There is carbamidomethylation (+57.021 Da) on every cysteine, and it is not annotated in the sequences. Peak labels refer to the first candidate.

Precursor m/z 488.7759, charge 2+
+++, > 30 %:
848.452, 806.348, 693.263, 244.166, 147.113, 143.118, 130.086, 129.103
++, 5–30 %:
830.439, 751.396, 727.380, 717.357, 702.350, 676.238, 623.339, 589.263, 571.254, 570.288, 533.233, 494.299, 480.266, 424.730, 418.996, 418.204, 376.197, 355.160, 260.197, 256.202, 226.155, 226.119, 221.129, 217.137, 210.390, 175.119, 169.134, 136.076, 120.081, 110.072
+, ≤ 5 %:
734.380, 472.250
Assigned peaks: y1 +K 147.113; y2 +L 260.197; y4 +SF 494.299; y5 +E 623.339; y6 +Q 751.396; y7 +P 848.452; y7^2 424.730; b2 +KP 226.155; b5 +QES 570.288; b6 +F 717.357; b7 +L 830.439; y1-H2O 129.103; y1-NH3 130.086; prec-NH3^2 480.266; PQE internal 355.160; PQESF internal 589.263; PQESFL internal 702.350; imm(F) 120.081
Rank 1: KPQESFLK (firm)
PTMs: none; Molecular formula: C45H73N11O13; Calculated mass: 975.5389 Da; Precursor error: -1.7 ppm; Explained intensity: 41%; Backbone bonds with an ion: 7 of 7; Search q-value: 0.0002; Taxon: Clostridioides difficile; Measured neutral mass: 975.537 Da

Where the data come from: Origin (species): Clostridioides difficile 630. Sample conditions: strain: 630; material: spores; extract: total spore proteins, urea 8 M. The digesting enzyme was trypsin. Spectra were recorded on Q Exactive HF using HCD fragmentation.